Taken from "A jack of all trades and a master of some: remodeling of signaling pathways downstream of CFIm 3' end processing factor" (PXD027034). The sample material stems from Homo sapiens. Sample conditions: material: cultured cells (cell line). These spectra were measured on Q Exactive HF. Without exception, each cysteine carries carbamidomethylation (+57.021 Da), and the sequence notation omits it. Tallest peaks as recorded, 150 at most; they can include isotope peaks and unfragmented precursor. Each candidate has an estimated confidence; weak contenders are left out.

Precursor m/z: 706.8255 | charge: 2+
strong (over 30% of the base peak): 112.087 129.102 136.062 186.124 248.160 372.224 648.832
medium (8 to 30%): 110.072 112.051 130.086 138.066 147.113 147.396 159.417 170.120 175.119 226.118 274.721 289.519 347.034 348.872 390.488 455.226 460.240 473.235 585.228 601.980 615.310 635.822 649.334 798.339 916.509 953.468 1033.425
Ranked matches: no reliable match
Measured neutral mass: 1411.636 Da